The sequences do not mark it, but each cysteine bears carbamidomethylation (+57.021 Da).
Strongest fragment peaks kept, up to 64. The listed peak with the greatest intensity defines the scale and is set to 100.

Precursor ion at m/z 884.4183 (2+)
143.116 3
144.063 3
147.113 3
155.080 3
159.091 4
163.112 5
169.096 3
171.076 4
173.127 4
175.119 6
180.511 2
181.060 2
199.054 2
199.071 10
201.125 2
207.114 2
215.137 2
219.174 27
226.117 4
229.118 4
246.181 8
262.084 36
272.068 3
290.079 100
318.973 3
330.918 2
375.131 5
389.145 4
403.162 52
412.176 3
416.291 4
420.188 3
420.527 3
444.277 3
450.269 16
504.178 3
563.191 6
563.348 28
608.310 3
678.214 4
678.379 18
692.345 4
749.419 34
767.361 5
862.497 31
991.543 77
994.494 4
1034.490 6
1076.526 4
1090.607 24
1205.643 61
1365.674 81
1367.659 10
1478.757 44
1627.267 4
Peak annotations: 147.113 [y_1] | 246.181 [y_2] | 450.269 [y_4] | 563.348 [y_5] | 678.379 [y_6] | 749.419 [y_7] | 862.497 [y_8] | 991.543 [y_9] | 1090.607 [y_10] | 1205.643 [y_11] | 1365.674 [y_12] | 1478.757 [y_13] | 290.079 [b_2] | 403.162 [b_3] | 563.191 [b_4] | 678.214 [b_5] | 272.068 [b_2-H2O] | 262.084 [a_2] | 201.125 [internal VE-CO] | 229.118 [internal VE] | 375.131 [internal CDV] | 389.145 [internal LCD]
Potential peptides:
  CELCDVELADLGFVK	99%
Modified residues: only the fixed ones; Molecular formula: C76H122N18O26S2; Calculated mass: 1766.8219 Da; Explained intensity: 81%; Bonds covered: 12 of 14; Species: Homo sapiens; Order taken from the database: C1-E2, G12-F13

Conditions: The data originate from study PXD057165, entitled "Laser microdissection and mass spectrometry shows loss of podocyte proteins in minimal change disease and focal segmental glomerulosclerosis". The biological material was derived from Homo sapiens. FFPE kidney sections on PEN slides, deparaffinized; glomeruli laser-microdissected; proteins extracted by heating at 98°C in Tris/zwittergent, reduced with TCEP, alkylated with iodoacetamide, digested with trypsin/LysC; label-free LC-MS/MS on Q Exactive. Sample details: material: kidney glomeruli (laser-microdissected, FFPE biopsy); clinical group: primary focal segmental glomerulosclerosis. For digestion, trypsin was used. Measurements were performed with Q Exactive as the instrument.